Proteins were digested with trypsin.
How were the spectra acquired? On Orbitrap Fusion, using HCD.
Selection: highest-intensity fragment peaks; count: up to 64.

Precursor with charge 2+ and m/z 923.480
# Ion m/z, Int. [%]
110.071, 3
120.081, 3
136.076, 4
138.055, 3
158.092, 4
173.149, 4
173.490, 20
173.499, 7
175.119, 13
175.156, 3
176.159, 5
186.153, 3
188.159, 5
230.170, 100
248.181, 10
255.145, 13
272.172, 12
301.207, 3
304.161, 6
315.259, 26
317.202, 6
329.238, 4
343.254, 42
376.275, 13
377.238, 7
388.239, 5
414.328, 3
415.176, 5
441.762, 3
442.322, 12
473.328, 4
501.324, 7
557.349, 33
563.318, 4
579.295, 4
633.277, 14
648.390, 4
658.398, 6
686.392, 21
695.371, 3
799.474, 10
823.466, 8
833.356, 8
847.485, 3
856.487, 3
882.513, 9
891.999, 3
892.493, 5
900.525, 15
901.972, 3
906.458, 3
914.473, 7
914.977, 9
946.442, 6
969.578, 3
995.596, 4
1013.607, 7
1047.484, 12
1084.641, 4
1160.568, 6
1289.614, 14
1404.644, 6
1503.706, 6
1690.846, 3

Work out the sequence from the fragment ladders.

The precursor ion at m/z 923.480 carries charge 2+, so its neutral mass is 1844.945 Da.

y ladder (C-terminus first), start = water + proton (19.018):
y1 175.119: +156.101 = R
y2 272.172: +97.053 = P
y 633.277: +361.105 = a gap, not read here
y 833.356: +200.079 = a gap that may be A + E (this step gives no order)
y 946.442: +113.086 = L/I
y 1047.484: +101.042 = T
y 1160.568: +113.084 = L/I
y 1289.614: +129.046 = E
y 1404.644: +115.030 = D
y 1503.706: +99.062 = V
What remains between the final y ion and the whole peptide (MH+)? 342.25 = L/I with the terminal +229.16

b series | from N-terminus | start H+ (1.007):
b1 343.254: +342.247 = L/I with the terminal +229.16
b2 442.322: +99.068 = V
b3 557.349: +115.027 = D
b4 686.392: +129.043 = E
b5 799.474: +113.082 = L/I
b6 900.525: +101.051 = T
b7 1013.607: +113.082 = L/I
b8 1084.641: +71.034 = A

The complement of y 633.277 lies 129.04 from b 1084.641: E

Reading, N- to C-terminus: (tmt)-LVDELTLAE[gap 361.105]PR (unresolved stretches are given as masses). Mass does not tell L from I, so L stands for either.

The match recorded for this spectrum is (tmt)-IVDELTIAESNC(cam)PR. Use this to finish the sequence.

- SNC(cam): calculated 361.106, observed 361.105
Its calculated mass is 1844.951 Da, and the precursor gives 1844.945.

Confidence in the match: 99%
Explained peaks:
mz,ion
158.092,y1-NH3
175.119,y1
230.170,cleaved tag
255.145,y2-NH3
272.172,y2
315.259,a1
343.254,b1
414.328,a2
415.176,y3-NH3
442.322,b2
557.349,b3
633.277,y5
658.398,a4
686.392,b4
799.474,b5
833.356,y7
882.513,b6-H2O
900.525,b6
914.473,precursor-H2O++
914.977,precursor-H2O++ isotope
946.442,y8
995.596,b7-H2O
1013.607,b7
1047.484,y9
1084.641,b8
1160.568,y10
1289.614,y11
1404.644,y12
1503.706,y13